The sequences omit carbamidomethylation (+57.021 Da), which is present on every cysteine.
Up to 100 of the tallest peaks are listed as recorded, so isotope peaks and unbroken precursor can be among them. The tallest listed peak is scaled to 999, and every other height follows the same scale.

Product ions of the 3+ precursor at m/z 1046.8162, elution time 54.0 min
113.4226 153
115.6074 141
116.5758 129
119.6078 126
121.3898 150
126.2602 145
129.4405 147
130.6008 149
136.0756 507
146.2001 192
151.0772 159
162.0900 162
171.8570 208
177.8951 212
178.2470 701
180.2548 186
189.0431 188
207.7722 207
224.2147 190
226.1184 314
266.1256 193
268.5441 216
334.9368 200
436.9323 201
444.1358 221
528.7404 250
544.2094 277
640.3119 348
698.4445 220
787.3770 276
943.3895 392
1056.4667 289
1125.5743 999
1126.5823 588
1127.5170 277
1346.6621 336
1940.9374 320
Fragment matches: 640.3119 -> y5 | 787.3770 -> y6 | 1125.5743 -> y9 | 544.2094 -> b4 | 943.3895 -> b8 | 1056.4667 -> b9 | 528.7404 -> b9^2 | 1127.5170 -> b10 | 136.0756 -> imm Y | 1126.5823 -> y9 13C
Sequences that fit:
  EYHNVENGIATCLYEGYPQLFMQFSK (probable)
Formula: C142H204N34O43S2; Matched intensity: 42%; Backbone bonds with an ion: 7 of 25; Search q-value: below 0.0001; Neutral mass: 3137.427 Da; Residues the ladder does not order: E1-N4, V5-G8, T11-Y17, P18-L20, M22-K26

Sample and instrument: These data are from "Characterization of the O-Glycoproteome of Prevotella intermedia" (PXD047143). Organism of origin: Prevotella intermedia ATCC 25611 = DSM 20706. Conditions of this sample: strain: ATCC 25611. Protein cleavage by trypsin. Recorded on Orbitrap Fusion Lumos.